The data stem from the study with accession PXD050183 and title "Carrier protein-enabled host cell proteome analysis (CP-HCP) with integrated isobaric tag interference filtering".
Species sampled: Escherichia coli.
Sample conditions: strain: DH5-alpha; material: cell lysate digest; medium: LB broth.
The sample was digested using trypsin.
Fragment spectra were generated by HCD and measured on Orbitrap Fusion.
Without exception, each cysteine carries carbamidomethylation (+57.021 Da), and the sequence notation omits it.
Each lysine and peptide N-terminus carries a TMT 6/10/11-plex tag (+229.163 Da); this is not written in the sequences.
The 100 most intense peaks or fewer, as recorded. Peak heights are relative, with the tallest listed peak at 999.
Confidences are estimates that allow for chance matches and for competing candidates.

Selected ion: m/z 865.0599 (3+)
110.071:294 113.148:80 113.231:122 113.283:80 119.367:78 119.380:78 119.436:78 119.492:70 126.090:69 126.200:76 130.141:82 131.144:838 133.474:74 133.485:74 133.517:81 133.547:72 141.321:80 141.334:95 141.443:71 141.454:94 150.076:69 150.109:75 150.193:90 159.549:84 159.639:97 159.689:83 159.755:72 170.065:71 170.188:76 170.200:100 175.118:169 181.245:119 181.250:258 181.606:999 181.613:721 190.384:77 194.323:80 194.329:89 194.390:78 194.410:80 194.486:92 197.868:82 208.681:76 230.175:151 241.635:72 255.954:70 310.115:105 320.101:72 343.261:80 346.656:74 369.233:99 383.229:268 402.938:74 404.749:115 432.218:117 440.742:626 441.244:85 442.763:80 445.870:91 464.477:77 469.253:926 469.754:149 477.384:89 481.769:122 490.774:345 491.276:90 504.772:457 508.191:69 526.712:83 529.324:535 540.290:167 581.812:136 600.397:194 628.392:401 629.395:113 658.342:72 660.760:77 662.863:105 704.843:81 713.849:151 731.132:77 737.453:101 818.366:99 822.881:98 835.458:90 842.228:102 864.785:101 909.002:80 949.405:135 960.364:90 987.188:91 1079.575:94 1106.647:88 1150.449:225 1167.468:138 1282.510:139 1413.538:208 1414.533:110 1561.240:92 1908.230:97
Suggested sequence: IGEVHDGAATMDW[+15.9949]M[+15.9949]EQEQER [99%]
Modified residues: oxidation on W13 and oxidation on M14 | Calculated mass: 2592.1424 Da | Precursor error: +6.0 ppm | Explained intensity: 46% | Organism: Escherichia coli
Interpreted peaks: 110.071 imm(H); 130.141 reporter; 131.144 reporter; 175.118 y_1; 310.115 internal HDG; 343.261 b_1; 383.229 b_5^2; 432.218 y_3; 440.742 b_6^2; 441.244 b_6^2 isotope; 469.253 b_7^2; 469.754 b_7^2 isotope; 504.772 b_8^2; 529.324 b_3; 540.290 b_9^2; 581.812 b_10-18^2; 600.397 a_4; 628.392 b_4; 629.395 b_4 isotope; 704.843 b_12-18^2; 713.849 b_12^2; 818.366 y_6; 1079.575 b_9; 1150.449 y_8-17; 1167.468 y_8; 1282.510 y_9; 1413.538 y_10; 1414.533 y_10 isotope